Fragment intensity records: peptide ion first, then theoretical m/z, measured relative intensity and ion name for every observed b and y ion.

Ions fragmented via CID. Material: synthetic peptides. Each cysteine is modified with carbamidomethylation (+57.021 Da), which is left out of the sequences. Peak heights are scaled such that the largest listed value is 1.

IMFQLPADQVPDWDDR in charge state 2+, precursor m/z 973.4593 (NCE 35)
    290.146=0.01 <y2>
    405.173=0.02 <y3>
    520.259=0.10 <b4>
    591.252=0.06 <y4>
    633.343=0.21 <b5>
    657.291=0.02 <y11++>
    706.279=0.03 <y5>
    713.833=0.02 <y12++>
    730.396=0.02 <b6>
    777.863=0.03 <y13++>
    801.433=0.06 <b7>
    803.332=0.74 <y6>
    851.397=0.14 <y14++>
    902.400=0.11 <y7>
    916.460=0.08 <b8>
    916.917=0.13 <y15++>
    1030.459=0.07 <y8>
    1044.518=0.07 <b9>
    1143.587=0.55 <b10>
    1145.486=0.11 <y9>
    1216.523=0.04 <y10>
    1313.576=1.00 <y11>
    1355.666=0.02 <b12>
    1426.660=0.09 <y12>
    1541.746=0.04 <b13>
    1554.718=0.02 <y13>
    1656.773=0.02 <b14>
    1771.800=0.04 <b15>

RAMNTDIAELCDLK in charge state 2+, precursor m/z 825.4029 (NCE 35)
    260.197=0.14 <y2>
    359.186=0.05 <b3>
    375.224=0.07 <y3>
    401.697=0.08 <b7++>
    424.713=0.04 <y7++>
    437.216=0.10 <b8++>
    473.229=0.08 <b4>
    481.255=0.03 <y8++>
    501.737=0.06 <b9++>
    535.254=0.15 <y4>
    558.279=0.04 <b10++>
    574.277=0.05 <b5>
    589.292=0.16 <y10++>
    638.295=0.06 <b11++>
    646.314=0.06 <y11++>
    648.339=0.30 <y5>
    689.304=0.81 <b6>
    695.808=0.21 <b12++>
    711.834=0.06 <y12++>
    752.350=0.18 <b13++>
    777.381=0.14 <y6>
    802.388=0.62 <b7>
    848.418=0.06 <y7>
    873.425=0.27 <b8>
    961.502=0.56 <y8>
    1002.467=0.72 <b9>
    1076.529=0.05 <y9>
    1115.551=0.45 <b10>
    1177.577=0.04 <y10>
    1275.582=0.14 <b11>
    1291.620=0.02 <y11>
    1390.609=1.00 <b12>
    1422.660=0.01 <y12>
    1493.697=0.05 <y13>
    1503.693=0.29 <b13>

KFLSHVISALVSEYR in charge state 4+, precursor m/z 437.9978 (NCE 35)
    175.119=0.01 <y1>
    205.120=0.01 <b5+++>
    238.143=0.02 <b6+++>
    277.632=0.33 <y4++>
    307.176=0.01 <b5++>
    327.166=0.18 <y5++>
    338.182=0.13 <y2>
    356.711=0.03 <b6++>
    366.222=0.03 <b10+++>
    383.708=0.05 <y6++>
    399.245=0.29 <b11+++>
    413.253=0.02 <b7++>
    419.227=0.17 <y7++>
    425.235=0.03 <y11+++>
    428.255=0.13 <b12+++>
    454.245=0.01 <y12+++>
    456.769=0.01 <b8++>
    467.225=0.10 <y3>
    471.270=0.03 <b13+++>
    476.287=0.04 <b4>
    492.287=0.21 <b9++>
    525.624=0.02 <b14+++>
    540.963=0.06 <y14+++>
    548.829=1.00 <b10++>
    554.257=0.61 <y4>
    598.364=0.56 <b11++>
    613.346=0.01 <b5>
    641.880=0.02 <b12++>
    653.325=0.07 <y5>
    766.409=0.02 <y6>
    837.446=0.02 <y7>